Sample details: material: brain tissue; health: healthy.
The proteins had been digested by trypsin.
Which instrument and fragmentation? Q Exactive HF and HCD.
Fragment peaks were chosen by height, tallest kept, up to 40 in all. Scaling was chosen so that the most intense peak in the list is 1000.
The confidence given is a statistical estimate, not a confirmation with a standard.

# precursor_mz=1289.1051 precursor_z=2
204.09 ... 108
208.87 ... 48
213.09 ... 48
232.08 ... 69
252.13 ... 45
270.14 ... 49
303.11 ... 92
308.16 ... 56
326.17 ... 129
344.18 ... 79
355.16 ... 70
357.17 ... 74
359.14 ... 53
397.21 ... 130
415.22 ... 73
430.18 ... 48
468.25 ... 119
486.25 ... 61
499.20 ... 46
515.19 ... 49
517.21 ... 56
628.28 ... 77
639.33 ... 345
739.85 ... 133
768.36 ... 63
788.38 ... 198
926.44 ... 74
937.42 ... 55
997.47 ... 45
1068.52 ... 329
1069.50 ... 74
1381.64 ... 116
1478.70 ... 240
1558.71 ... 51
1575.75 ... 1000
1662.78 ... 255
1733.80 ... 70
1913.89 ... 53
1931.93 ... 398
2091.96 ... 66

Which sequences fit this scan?
ETIAAC(cam)PTASPPPTDAASAEPYGFR - 99%

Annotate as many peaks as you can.
213.09 (b2-H2O), 232.08 (internal-AC(cam)), 252.13 (internal-PTA-H2O), 270.14 (internal-PTA), 303.11 (internal-AAC(cam)), 326.17 (b3-H2O), 344.18 (b3), 359.14 (internal-C(cam)PT), 397.21 (b4-H2O), 415.22 (b4), 430.18 (internal-AC(cam)PT), 468.25 (b5-H2O), 486.25 (b5), 628.28 (b6-H2O), 639.33 (y5), 739.85 (y14^2), 768.36 (y6), 788.38 (y15^2), 926.44 (y8), 997.47 (y9), 1068.52 (y10), 1381.64 (y13), 1478.70 (y14), 1558.71 (y15-NH3), 1575.75 (y15), 1662.78 (y16), 1931.93 (y19), 2091.96 (y20)

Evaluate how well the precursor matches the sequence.
theoretical_mz=1289.0999; error=+4.0 ppm.

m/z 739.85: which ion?
m/z 739.85 represents y14^2, namely the last 14 residues (PPTDAASAEPYGFR), charge 2+.

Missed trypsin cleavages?
No, none.